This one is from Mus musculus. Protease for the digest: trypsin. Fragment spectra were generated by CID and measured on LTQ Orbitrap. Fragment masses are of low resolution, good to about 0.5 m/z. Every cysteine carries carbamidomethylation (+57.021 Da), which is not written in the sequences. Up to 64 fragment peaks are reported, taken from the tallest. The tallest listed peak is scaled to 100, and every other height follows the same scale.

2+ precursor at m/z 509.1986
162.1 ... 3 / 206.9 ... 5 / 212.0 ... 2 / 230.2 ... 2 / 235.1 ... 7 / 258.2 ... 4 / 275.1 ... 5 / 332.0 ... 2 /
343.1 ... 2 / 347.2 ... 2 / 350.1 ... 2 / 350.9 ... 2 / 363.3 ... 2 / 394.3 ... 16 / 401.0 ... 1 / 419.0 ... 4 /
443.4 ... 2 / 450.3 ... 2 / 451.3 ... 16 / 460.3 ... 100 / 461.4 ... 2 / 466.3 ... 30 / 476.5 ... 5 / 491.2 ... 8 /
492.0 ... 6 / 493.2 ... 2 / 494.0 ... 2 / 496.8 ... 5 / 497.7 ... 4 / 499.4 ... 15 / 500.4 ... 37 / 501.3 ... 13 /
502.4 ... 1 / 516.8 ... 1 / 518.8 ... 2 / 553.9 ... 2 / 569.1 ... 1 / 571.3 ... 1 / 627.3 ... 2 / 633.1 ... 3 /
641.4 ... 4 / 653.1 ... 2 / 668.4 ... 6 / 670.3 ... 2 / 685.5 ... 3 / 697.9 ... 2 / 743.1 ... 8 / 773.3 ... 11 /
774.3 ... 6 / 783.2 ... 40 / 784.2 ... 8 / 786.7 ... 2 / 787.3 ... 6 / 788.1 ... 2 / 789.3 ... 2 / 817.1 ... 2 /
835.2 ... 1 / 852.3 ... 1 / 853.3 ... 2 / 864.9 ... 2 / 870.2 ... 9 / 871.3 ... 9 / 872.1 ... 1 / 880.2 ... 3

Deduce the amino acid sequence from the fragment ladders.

Charge 2+ and m/z 509.1986 put the neutral mass of the precursor at 1016.383 Da.

Reading from the C-terminal end, the y series starts at water plus a proton (19.018):
y2 275.1: +256.1 = possibly K/Q + K/Q
y(n) 668.4: +393.3 = unidentified residues
y(n) 783.2: +114.8 = D
y(n) 870.2: +87.0 = S
Gap between the last y ion and the whole peptide (MH+): 147.2 = F

b ions, from the N-terminus, starting at a proton (1.007):
b2 235.1: +234.1 = possibly A + Y, or F + S, or H + P, or M(+15.99) + S (order not shown)
b(n) 743.1: +508.0 = unidentified residues
b(n) 871.3: +128.2 = K/Q
From the last b ion up to MH+ less water: 128.1 = K/Q

The steps fix FSD<393.3>(K/Q)(K/Q), where a mass stands for residues that they leave open.

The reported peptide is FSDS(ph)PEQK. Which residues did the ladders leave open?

393.3: S(ph)PE, 393.094 by calculation
The peptide's calculated mass is 1016.385 Da.

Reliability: 99%
Identified fragments:
y2: 275.1
y5: 668.4
y6: 783.2
y7: 870.2
b2: 235.1
b6: 743.1
b7: 871.3
y2-17: 258.2
y6-98^2+: 343.1
b3-18: 332.0
b4-98: 419.0
b7-98: 773.3
a2: 206.9
p-98^2+: 460.3
p-18^2+: 500.4
b7-98 iso1: 774.3
y6 iso1: 784.2